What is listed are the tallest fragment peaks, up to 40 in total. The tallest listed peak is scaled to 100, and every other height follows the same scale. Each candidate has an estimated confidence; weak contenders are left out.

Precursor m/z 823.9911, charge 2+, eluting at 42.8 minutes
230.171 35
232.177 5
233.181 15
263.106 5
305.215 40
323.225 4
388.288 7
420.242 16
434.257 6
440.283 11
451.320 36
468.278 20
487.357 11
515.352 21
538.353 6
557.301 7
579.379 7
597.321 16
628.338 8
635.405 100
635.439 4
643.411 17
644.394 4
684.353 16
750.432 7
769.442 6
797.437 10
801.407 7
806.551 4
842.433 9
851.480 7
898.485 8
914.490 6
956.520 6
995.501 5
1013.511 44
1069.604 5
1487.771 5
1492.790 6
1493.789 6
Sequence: [+304.2071]-DHAVDLIQK[+304.2071] - 0.90
Molecular formula: C61[13C]14H125N15[15N]4O21
Calculated monoisotopic mass: 1645.9649 Da
Intensity explained: 22%
Bonds covered: 6 of 8
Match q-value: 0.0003
Neutral mass: 1645.968 Da
Residues the ladder does not order: V4-D5
Peak identities: 305.215 [cleaved tag], 420.242 [b_1], 451.320 [y_1], 557.301 [b_2], 579.379 [y_2], 628.338 [b_3], 842.433 [b_5]
Looks chimeric with: [+304.2071]-YESLTDPSK[+304.2071] (2+), giving 538.353 [y_2], 597.321 [b_2], 635.405 [y_3], 684.353 [b_3], 750.432 [y_4], 797.437 [b_4], 851.480 [y_5], 898.485 [b_5], 1013.511 [b_6]

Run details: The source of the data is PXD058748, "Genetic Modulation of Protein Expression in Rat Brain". Sampled organism(s): Rattus norvegicus. Sample conditions: material: whole brain. Proteins were subjected to digestion with trypsin. The instrument in this experiment was Orbitrap Fusion; ions were fragmented by HCD.